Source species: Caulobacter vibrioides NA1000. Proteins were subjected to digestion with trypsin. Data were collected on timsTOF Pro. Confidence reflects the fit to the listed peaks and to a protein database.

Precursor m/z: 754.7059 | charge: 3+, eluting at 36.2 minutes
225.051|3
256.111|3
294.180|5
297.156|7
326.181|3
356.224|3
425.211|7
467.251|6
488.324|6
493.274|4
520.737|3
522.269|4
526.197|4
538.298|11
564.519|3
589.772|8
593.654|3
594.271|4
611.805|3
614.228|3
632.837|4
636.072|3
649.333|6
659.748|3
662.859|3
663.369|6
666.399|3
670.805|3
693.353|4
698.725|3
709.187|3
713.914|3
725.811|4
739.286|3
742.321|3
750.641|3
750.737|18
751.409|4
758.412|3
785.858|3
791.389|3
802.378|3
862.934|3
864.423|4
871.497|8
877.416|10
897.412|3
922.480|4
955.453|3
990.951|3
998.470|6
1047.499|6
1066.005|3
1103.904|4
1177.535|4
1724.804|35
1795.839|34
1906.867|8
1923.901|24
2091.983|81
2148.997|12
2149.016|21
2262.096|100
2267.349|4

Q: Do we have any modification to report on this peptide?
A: Yes, it is modified: carbamidomethylation on C15.

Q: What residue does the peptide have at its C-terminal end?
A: Arginine, written R.

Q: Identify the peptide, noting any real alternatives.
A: IGPAQAGVIDYHYGC[Carbamidomethyl]GDSLIR (prob. 99%)

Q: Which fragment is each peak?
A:
2262.096  parent
2091.983  y(19)
1724.804  y(15)
1795.839  y(16)
1923.901  y(17)
2149.016  y(20)
538.298  b(6)
877.416  y(8)
1906.867  y(17)-NH3
425.211  internal PAQAG
297.156  internal PAQ
488.324  y(4)
1177.535  y(10)
693.353  b(13)++
611.805  b(12)++
670.805  y(11)++
520.737  y(9)++
1066.005  y(20)-H2O++
802.378  y(7)-H2O